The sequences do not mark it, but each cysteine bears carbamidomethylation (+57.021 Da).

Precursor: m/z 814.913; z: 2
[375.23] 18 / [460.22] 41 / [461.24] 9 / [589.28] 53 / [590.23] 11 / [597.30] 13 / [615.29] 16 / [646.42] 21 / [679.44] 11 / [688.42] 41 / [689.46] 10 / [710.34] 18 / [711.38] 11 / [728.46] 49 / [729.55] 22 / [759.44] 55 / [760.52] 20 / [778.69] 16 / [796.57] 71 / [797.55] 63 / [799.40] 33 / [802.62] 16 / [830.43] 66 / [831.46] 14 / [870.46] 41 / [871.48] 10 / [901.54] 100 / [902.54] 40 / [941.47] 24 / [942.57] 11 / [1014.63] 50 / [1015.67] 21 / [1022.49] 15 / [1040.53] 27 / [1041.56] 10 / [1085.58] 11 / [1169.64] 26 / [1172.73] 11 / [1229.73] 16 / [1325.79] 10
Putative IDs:
1. AAEQGSAIAAAVEGVER (confidence 0.99)
Mods: none
Theoretical neutral mass: 1627.8166 Da
Bond coverage: 12 of 16
Labelled peaks:
[375.23] 18 = ? / [460.22] 41 = y4 / [461.24] 9 = y4 13C / [589.28] 53 = y5 / [590.23] 11 = y5 13C / [597.30] 13 = b7-H2O / [615.29] 16 = b7 / [646.42] 21 = ? / [679.44] 11 = y14++ / [688.42] 41 = y6 / [689.46] 10 = y6 13C / [710.34] 18 = b8-H2O / [711.38] 11 = ? / [728.46] 49 = b8 / [729.55] 22 = b8 13C / [759.44] 55 = y7 / [760.52] 20 = y7 13C / [778.69] 16 = ? / [796.57] 71 = ? / [797.55] 63 = ? / [799.40] 33 = b9 / [802.62] 16 = ? / [830.43] 66 = y8 / [831.46] 14 = y8 13C / [870.46] 41 = b10 / [871.48] 10 = b10 13C / [901.54] 100 = y9 / [902.54] 40 = y9 13C / [941.47] 24 = b11 / [942.57] 11 = b11 13C / [1014.63] 50 = y10 / [1015.67] 21 = y10 13C / [1022.49] 15 = b12-H2O / [1040.53] 27 = b12 / [1041.56] 10 = b12 13C / [1085.58] 11 = y11 / [1169.64] 26 = b13 / [1172.73] 11 = y12 / [1229.73] 16 = y13 / [1325.79] 10 = b15

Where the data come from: The biological material was derived from Populus tremula x Populus alba. Conditions of this sample: strain: INRA 717-1B4; material: leaf; extract: chitin bead affinity pull-down, SDS-PAGE gel slice in-gel tryptic digest. Digest: trypsin. The mass spectrometer was LTQ Orbitrap Velos. Fragments were measured at unit resolution, so match them within 0.5 m/z.